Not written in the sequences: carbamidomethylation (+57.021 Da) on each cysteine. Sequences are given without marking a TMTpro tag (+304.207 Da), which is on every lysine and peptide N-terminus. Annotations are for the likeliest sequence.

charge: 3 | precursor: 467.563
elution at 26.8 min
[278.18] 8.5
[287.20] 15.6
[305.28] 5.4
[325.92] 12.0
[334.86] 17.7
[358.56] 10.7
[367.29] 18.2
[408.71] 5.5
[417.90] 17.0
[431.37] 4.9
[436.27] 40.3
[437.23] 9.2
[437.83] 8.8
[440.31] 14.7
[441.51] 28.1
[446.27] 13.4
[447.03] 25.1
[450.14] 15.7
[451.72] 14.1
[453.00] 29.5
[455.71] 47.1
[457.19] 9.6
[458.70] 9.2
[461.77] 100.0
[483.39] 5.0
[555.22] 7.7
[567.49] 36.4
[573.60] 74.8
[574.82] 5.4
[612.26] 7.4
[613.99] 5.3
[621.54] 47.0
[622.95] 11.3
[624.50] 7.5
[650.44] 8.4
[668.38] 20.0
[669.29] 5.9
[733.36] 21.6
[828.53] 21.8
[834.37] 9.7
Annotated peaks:
mz,ion
287.20,y4^2
367.29,y5^2
408.71,y6-H2O^2
417.90,y6^2
436.27,y3
437.23,y3+i
440.31,a1
461.77,p-H2O^3
483.39,b5^2
555.22,y4-H2O
567.49,b2
573.60,y4
613.99,b7^2
650.44,b3-H2O
668.38,b3
669.29,b3+i
733.36,y5
828.53,b4
834.37,y6
Ranking:
1) YVTCHTCR: 0.99
Calculated monoisotopic mass: 1399.6661 Da | Share of listed intensity explained: 56% | Bond coverage: 5 of 7 | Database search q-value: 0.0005 | From protein: Eukaryotic translation initiation factor 2 subunit 2 (Eif2s2, Q99L45) | Protein positions: 276-283 | Precursor neutral mass: 1399.667 Da

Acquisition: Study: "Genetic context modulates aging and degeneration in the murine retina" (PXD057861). Species sampled: Mus musculus. The sample: material: retina; mixed conditions: nine mouse strains at 4, 12 and 18 months, both sexes, plus pooled carrier channel. The digesting enzyme was trypsin. Acquisition: CID on Orbitrap Eclipse. Fragments were measured at unit resolution, so match them within 0.5 m/z.